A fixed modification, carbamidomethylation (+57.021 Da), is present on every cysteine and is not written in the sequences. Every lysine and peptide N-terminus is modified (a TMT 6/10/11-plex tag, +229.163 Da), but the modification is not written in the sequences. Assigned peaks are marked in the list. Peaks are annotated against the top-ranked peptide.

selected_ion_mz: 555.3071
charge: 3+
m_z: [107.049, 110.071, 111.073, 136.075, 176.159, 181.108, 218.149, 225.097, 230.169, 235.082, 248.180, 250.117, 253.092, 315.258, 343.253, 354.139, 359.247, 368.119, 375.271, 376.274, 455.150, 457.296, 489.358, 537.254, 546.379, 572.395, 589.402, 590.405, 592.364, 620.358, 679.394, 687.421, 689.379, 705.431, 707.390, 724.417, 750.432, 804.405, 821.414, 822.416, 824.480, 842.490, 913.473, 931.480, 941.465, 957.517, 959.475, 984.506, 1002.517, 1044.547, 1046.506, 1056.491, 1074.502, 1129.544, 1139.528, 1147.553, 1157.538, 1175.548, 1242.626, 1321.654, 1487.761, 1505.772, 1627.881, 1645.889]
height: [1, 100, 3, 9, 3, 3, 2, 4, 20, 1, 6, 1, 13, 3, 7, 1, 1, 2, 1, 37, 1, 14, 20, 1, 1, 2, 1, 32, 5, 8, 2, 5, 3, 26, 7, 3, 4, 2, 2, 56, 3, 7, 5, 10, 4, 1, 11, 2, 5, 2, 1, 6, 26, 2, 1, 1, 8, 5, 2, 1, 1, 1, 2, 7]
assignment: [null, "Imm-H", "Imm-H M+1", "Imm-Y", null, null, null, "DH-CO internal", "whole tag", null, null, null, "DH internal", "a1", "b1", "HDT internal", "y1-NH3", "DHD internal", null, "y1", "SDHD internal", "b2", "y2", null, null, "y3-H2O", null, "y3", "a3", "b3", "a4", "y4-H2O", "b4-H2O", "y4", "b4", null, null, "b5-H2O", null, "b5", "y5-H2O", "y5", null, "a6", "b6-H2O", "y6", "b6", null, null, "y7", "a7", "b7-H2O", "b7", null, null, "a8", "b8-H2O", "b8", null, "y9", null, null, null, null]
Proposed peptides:
1. LNYSDHDTIK - 0.99
Chemical formula: C68[13C]8H120N16[15N]2O23
Calculated mass: 1662.8983 Da
Mass error: +0.7 ppm
Intensity explained: 89%
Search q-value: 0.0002
Protein: MHD domain-containing protein (NEMVEDRAFT_v1g102934, A7S370)
Neutral mass: 1662.899 Da
Residues whose order the peaks leave open: none

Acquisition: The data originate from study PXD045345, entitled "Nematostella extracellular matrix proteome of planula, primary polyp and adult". The sample derives from Nematostella vectensis. Conditions of this sample: material: decellularized mesoglea (extracellular matrix). Enzyme: trypsin. Source instrument: Q Exactive.